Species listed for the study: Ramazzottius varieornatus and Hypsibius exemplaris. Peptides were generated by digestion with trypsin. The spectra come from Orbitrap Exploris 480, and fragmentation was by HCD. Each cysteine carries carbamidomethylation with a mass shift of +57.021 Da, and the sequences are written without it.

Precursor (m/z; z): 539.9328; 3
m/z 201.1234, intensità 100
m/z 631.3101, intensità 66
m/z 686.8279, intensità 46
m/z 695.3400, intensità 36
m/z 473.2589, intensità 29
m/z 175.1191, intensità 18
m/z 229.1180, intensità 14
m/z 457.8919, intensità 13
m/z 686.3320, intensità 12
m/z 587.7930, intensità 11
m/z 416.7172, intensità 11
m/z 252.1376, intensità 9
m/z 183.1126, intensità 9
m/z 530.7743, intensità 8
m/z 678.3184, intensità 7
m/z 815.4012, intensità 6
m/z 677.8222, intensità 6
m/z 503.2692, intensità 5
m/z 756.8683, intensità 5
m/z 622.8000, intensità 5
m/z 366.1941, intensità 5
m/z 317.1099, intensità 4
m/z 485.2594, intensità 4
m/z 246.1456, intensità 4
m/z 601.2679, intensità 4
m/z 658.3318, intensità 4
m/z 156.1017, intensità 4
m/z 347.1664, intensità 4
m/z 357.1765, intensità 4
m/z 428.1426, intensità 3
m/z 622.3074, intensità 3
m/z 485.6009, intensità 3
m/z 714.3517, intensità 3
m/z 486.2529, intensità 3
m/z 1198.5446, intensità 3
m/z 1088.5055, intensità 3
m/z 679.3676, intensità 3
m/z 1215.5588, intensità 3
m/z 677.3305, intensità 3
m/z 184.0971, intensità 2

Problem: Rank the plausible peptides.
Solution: DLQSNDLTIDRGDR
Assignment confidence: 99%

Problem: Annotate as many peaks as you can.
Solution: 175.1191 y1, 347.1664 y3, 503.2692 y4, 252.1376 y4^2, 366.1941 y6^2, 416.7172 y7^2, 473.2589 y8^2, 530.7743 y9^2, 587.7930 y10^2, 631.3101 y11^2, 695.3400 y12^2, 229.1180 b2, 357.1765 b3, 485.2594 y4-H2O, 601.2679 y5-NH3, 714.3517 y6-NH3, 815.4012 y7-NH3, 622.3074 y11-H2O^2, 622.8000 y11-NH3^2, 686.3320 y12-H2O^2, 686.8279 y12-NH3^2, 201.1234 a2, 317.1099 internal-SND

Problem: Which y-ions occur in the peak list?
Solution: y1, y3, y4, y6, y7, y8, y9, y10, y11 and y12.

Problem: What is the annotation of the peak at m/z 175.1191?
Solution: Ion: y1. m/z: 175.1191. Corresponds to the last residue (R), charge 1+.